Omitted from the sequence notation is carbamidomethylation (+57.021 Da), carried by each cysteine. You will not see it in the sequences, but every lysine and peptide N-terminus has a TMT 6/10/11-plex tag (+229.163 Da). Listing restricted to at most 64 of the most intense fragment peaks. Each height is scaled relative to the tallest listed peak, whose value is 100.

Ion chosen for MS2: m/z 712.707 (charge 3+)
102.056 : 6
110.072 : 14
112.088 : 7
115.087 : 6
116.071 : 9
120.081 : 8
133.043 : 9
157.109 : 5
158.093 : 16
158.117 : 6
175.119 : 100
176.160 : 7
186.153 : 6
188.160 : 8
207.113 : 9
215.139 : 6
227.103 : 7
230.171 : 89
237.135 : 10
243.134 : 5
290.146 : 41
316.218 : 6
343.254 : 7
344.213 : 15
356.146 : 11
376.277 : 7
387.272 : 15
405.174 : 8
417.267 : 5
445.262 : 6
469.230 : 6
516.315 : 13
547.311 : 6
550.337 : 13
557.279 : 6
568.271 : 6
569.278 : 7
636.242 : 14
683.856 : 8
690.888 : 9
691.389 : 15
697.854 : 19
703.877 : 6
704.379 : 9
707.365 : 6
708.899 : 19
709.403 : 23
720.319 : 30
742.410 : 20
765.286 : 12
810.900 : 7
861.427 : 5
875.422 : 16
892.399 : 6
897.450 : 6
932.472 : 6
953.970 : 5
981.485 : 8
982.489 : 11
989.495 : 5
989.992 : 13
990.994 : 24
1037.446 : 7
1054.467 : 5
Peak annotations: {"E immonium": 102.06, "R-NH3 immonium": 112.09, "C(cam) immonium": 133.04, "y1-H2O": 157.11, "y1-NH3": 158.09, "y1": 175.12, "whole tag": 230.17, "a1": 316.22, "b1": 344.21, "internal PEE": 356.15, "y3": 387.27, "a2": 417.27, "b2": 445.26, "internal PEEL": 469.23, "y4": 516.32, "y7^2": 550.34, "b8^2": 697.85, "y10^2": 708.90, "y10^2+i": 709.40, "b4": 720.32, "y6": 742.41, "b10^2": 810.90, "b11^2": 875.42, "b7": 1037.45}
ID: NTCN[Deamidated]STEKPEELVR - 99%
PTMs: deamidation on N4; Elemental formula: C83[13C]8H152N22[15N]2O32S; Calculated mass: 2135.0934 Da; Backbone bonds with an ion: 8 of 13; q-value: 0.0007; Organism: Mus musculus

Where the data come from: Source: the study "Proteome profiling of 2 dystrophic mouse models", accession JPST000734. This one is from Mus musculus. Recorded for this sample: strain: C57BL/6 background; material: tibialis anterior muscle; health: mixed: healthy and Duchenne muscular dystrophy models; multiplexed genotypes: wild type, mdx, mdx52 (3 mice each); fraction: IEF fraction 41. Proteins were cut into peptides with trypsin. The mass spectrometer used was Q Exactive, with HCD as the fragmentation method.